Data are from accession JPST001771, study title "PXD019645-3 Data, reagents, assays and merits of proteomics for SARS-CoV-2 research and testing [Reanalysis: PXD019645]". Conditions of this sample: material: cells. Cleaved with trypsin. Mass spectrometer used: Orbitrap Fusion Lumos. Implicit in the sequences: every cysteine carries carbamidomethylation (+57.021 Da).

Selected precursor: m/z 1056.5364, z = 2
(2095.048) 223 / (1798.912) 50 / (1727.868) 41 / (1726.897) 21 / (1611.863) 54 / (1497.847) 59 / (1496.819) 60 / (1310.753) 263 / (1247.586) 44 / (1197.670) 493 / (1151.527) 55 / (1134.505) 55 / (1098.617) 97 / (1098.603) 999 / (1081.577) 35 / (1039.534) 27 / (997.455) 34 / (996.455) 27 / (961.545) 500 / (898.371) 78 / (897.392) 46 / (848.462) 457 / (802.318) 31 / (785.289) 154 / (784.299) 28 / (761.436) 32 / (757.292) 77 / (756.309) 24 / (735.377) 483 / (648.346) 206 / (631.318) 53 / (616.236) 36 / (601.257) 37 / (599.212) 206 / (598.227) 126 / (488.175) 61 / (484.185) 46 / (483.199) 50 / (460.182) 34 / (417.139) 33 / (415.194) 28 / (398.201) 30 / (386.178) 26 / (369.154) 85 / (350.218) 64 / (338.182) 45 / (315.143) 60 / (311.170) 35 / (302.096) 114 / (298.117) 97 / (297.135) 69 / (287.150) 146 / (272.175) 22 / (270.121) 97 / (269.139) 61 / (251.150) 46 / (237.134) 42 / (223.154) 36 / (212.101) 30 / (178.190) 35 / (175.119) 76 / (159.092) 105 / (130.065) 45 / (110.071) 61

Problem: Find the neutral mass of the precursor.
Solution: Take the m/z, subtract 1.00728, multiply what remains by 2, and you get 2111.058 Da.

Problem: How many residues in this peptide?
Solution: A total of 17 residues.

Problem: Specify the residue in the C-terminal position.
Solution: Arginine (R).

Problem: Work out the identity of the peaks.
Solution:
y1 +R: 175.119
y2 +Y: 338.182
y5 +PNV: 648.346
y6 +S: 735.377
y7 +I: 848.462
y8 +L: 961.545
y9 +H: 1098.603
y10 +V: 1197.670
y11 +L: 1310.753
y13 +DW: 1611.863
y14 +D: 1726.897
b2 +QW: 315.143
b3 +A: 386.178
b5 +DD: 616.236
b6 +W: 802.318
b9 +LVH: 1151.527
y5-NH3: 631.318
y9-NH3: 1081.577
b2-H2O: 297.135
b2-NH3: 298.117
b3-NH3: 369.154
b4-H2O: 483.199
b4-NH3: 484.185
b5-H2O: 598.227
b5-NH3: 599.212
b6-H2O: 784.299
b6-NH3: 785.289
b7-H2O: 897.392
b7-NH3: 898.371
b8-H2O: 996.455
b9-NH3: 1134.505
b10-NH3: 1247.586
a2: 287.150
int. PN: 212.101
int. HL-CO: 223.154
int. VH: 237.134
int. HL: 251.150
int. ADD: 302.096
int. PNV: 311.170
int. LVH: 350.218
int. SPNV: 398.201
int. DDW: 417.139
int. WADD: 488.175
Imm-H: 110.071
Imm-W: 159.092
b8-H2O+i: 997.455

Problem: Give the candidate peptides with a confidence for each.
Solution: QWADDWLVHLISPNVYR
Probability correct: 99%

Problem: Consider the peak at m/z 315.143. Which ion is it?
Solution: The identity of the m/z 315.143 peak is b2: the first 2 residues (QW), charge 1+.

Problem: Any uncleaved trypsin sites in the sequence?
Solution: It has none.

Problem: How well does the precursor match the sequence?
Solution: The expected m/z is 1056.5367, making the error -0.3 ppm.